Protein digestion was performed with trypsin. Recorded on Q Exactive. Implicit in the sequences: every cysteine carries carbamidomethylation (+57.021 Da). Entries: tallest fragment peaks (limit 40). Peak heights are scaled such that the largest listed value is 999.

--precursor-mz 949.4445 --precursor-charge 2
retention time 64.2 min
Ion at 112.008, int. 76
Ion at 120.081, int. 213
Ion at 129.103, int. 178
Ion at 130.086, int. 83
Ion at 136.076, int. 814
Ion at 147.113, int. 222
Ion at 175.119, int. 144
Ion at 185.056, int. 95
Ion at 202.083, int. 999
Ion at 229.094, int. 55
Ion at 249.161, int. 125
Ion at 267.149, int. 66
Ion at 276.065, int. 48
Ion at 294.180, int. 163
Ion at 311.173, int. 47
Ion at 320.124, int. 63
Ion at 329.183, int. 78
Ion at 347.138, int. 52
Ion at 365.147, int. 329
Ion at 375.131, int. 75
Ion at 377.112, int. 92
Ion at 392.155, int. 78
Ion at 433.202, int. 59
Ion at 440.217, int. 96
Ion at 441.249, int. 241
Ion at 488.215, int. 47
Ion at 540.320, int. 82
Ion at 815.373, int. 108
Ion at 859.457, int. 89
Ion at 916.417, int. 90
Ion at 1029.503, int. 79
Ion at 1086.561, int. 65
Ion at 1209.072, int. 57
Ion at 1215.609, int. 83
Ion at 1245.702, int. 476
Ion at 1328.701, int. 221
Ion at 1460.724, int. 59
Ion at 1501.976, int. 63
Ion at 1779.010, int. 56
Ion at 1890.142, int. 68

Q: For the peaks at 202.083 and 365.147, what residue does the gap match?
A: Observed difference: 163.064. Matching residue: tyrosine (Y). Residue mass: 163.063.

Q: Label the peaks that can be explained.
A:
- 120.081: imm(F)
- 129.103: y1-H2O
- 130.086: y1-NH3
- 136.076: imm(Y)
- 147.113: y1
- 185.056: b2-NH3
- 202.083: b2
- 229.094: internal NN
- 276.065: internal CD
- 294.180: y2
- 347.138: b3-H2O
- 365.147: b3
- 375.131: internal CDV
- 377.112: internal TCD
- 392.155: internal NNY
- 441.249: y3
- 540.320: y4
- 815.373: y6
- 916.417: y7
- 1029.503: y8

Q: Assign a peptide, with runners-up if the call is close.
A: SNYLNNYLTCDVFFK - 99%

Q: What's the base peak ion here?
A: The peak at m/z 202.083 is b2: the first 2 residues (SN), charge 1+.

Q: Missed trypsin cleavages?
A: No, none.

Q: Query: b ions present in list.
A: b2 and b3.